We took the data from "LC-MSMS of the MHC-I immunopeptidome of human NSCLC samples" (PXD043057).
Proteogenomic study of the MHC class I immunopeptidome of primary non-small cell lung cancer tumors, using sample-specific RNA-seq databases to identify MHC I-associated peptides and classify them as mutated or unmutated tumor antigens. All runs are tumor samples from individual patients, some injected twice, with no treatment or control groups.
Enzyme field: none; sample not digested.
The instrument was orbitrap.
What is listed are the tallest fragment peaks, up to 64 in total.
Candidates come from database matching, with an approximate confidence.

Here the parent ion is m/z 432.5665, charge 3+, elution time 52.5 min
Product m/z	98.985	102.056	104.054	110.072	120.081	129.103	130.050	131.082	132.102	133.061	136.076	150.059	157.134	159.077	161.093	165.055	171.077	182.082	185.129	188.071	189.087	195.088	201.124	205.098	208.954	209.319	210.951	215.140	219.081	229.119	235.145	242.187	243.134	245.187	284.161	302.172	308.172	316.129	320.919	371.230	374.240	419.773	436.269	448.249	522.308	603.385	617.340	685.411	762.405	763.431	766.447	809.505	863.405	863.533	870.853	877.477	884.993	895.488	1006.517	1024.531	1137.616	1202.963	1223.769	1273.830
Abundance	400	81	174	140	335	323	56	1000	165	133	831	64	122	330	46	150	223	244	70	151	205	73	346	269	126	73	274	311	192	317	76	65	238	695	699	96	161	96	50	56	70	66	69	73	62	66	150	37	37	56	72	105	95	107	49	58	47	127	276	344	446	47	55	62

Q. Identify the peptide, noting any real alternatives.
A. SALEEYTKKLN, firm, 99%

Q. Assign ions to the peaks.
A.
102.056	E immonium
131.082	a2
133.061	y1
136.076	Y immonium
159.077	b2
229.119	y2-NH3
374.240	y3
448.249	y7++
603.385	y5
766.447	y6
877.477	y7-H2O
895.488	y7
1006.517	y8-H2O
1024.531	y8
1137.616	y9